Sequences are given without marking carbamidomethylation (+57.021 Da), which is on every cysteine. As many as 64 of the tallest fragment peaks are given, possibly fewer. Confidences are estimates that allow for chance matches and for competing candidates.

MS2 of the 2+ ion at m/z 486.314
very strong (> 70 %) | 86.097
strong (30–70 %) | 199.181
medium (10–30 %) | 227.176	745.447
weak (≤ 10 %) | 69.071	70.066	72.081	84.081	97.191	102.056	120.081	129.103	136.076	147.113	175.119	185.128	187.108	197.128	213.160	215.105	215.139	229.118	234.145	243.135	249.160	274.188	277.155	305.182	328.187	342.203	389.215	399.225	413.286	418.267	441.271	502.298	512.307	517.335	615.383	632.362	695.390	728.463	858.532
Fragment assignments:
- y1, 147.113
- y2, 234.145
- y3, 305.182
- y4, 418.267
- y5, 517.335
- y6, 632.362
- y7, 745.447
- y8, 858.532
- b2, 227.176
- y1-H2O, 129.103
- a2, 199.181
- int. LA, 185.128
- int. DV-CO, 187.108
- int. VL, 213.160
- int. DV, 215.105
- int. LD, 229.118
- int. LDV, 328.187
- int. LLD, 342.203
- int. DVLA, 399.225
- int. LLDV, 441.271
- V immonium, 72.081
- K-NH3 immonium, 84.081
- L/I immonium, 86.097
Suggested sequence: ILLDVLASK
How sure: confident
Alternative assignments: none
Intensity explained: 83%; Cleavages seen: 8 of 8; From protein: Vitellogenin A (VgA, A0A1L5LBJ0); Measured neutral mass: 970.613 Da; Termini: one end was not made by the enzyme

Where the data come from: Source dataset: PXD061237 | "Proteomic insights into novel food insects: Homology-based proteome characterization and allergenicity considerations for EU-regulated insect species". Digestion protease: trypsin. Spectrometer: Q Exactive HF.